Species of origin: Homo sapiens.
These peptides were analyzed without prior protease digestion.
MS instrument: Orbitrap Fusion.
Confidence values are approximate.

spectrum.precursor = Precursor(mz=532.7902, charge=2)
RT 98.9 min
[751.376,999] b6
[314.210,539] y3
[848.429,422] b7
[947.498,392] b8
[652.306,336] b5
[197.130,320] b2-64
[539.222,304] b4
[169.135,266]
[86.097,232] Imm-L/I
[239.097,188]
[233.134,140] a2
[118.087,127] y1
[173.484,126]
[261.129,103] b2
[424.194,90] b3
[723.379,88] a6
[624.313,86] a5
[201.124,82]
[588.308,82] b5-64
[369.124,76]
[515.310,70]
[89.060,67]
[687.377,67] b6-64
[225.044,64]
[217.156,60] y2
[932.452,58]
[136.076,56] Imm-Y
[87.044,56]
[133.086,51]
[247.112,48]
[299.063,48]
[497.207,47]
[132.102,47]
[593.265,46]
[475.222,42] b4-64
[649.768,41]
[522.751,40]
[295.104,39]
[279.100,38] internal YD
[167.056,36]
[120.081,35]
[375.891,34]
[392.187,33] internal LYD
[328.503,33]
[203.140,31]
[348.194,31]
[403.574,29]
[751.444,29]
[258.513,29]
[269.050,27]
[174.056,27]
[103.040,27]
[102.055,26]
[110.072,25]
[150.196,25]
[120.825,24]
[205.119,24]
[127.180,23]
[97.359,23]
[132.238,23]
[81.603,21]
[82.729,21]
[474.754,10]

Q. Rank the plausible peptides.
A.
1. M(ox)LYDIVPVV (0.99)

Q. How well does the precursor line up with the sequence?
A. That is an error of +3.3 ppm, since the calculated m/z is 532.7885.

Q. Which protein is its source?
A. Nucleotidyltransferase MB21D2 (MB21D2, Q8IYB1), residues 231 to 239.

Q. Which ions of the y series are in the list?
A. y1, y2 and y3.